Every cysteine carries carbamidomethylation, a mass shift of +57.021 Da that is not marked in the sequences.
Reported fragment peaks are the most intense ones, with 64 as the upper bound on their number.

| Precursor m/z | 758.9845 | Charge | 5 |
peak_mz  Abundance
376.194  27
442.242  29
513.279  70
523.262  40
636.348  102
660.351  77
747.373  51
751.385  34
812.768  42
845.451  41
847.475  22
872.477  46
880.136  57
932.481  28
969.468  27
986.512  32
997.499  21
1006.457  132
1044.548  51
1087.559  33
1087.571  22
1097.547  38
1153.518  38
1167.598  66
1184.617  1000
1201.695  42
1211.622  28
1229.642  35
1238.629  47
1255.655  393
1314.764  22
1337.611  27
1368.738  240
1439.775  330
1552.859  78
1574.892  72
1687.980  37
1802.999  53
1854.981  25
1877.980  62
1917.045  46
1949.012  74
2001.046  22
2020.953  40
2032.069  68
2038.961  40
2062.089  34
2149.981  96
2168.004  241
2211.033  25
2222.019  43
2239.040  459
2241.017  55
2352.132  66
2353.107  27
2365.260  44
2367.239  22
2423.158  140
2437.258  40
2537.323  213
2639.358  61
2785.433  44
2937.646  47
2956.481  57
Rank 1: AKGNAAFSSGDFTTAINHFTEAIALAPTNHVLFSNR
Conf.: very high, 99%
Alternative assignments: none close
Modified residues: none
Chemical formula: C169H256N48O52
Error: -0.1 ppm
Share of listed intensity explained: 80%
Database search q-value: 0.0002
Neutral mass: 3789.886 Da
Identified fragments: {"1184.617": "y10", "2239.040": "b22", "1255.655": "y11", "1439.775": "y13", "2168.004": "b21", "1368.738": "y12", "2537.323": "y23", "2423.158": "b24", "1006.457": "b11", "636.348": "y5", "2149.981": "b21-H2O", "1552.859": "y14", "660.351": "b7", "513.279": "b6", "2352.132": "b23", "1167.598": "y10-NH3", "880.136": "y24^3+", "747.373": "b8", "1238.629": "y11-NH3", "872.477": "y7", "2785.433": "y25", "2365.260": "y21", "2222.019": "b22-NH3", "812.768": "y22^3+", "523.262": "y4", "2020.953": "b20-H2O", "2038.961": "b20", "1153.518": "b12", "751.385": "y20^3+", "1087.559": "y9", "986.512": "y8", "442.242": "b5", "1337.611": "b14-H2O", "376.194": "y3", "969.468": "b19^2+", "2211.033": "a22", "2001.046": "y18"}

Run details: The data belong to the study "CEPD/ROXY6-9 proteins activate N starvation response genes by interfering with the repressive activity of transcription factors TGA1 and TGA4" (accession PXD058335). Source organism: Arabidopsis thaliana. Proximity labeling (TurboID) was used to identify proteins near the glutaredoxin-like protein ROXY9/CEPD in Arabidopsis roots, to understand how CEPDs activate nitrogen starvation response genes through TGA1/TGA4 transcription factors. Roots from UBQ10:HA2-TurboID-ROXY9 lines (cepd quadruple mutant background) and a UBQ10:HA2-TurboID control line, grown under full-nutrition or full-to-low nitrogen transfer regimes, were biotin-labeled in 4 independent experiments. Sample details: strain: Col-0; material: root; treatment: biotin 150 µM, 1 h; extract: streptavidin pull-down of biotinylated proteins. Protein cleavage by trypsin. The instrument used was Q Exactive HF. Note that fragments of known charge are reported as if singly charged.